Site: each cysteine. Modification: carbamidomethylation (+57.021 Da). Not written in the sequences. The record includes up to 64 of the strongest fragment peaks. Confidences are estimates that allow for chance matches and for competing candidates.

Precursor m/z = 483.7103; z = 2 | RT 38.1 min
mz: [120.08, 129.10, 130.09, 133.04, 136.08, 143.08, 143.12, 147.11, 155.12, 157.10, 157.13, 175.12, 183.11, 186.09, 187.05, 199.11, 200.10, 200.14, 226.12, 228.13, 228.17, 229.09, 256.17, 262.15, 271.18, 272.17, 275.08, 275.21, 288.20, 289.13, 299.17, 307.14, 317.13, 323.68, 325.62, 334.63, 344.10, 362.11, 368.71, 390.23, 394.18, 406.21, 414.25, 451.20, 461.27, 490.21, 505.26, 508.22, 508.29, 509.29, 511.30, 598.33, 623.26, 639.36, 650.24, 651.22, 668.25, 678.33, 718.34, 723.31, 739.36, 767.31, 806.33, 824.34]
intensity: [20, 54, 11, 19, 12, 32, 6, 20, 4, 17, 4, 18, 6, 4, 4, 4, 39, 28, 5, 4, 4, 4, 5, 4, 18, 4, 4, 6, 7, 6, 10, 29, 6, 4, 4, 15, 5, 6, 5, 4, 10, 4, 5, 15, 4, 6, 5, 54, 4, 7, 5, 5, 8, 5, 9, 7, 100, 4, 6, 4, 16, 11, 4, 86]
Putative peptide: (carb)-VGVCGGSCK
P(correct): 0.90
Also possible: none found
Formula: C36H63N13O14S2 | Calculated monoisotopic mass: 965.4059 Da | Error: +0.2 ppm | Bonds covered: 8 of 8 | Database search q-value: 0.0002 | Residues the ladder does not order: none
Labelled peaks:
668.25: y6
824.34: y8
129.10: y1-H2O
508.22: y5
200.10: b2
143.08: b1
307.14: y2
147.11: y1
133.04: imm. C(cam)
271.18: a3
157.10: int. GV
334.63: y6++
451.20: y4
767.31: y7
130.09: y1-NH3
394.18: y3
299.17: b3
650.24: y6-H2O
651.22: y6-NH3
362.11: int. CGGS
317.13: int. GVC
289.13: y2-H2O
490.21: y5-H2O
275.08: int. CGG
806.33: y8-H2O
325.62: y6-H2O++

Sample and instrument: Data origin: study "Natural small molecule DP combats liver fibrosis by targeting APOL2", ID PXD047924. Sampled organism(s): Homo sapiens. Digestion: trypsin. Recorded with HCD fragmentation (instrument: Q Exactive).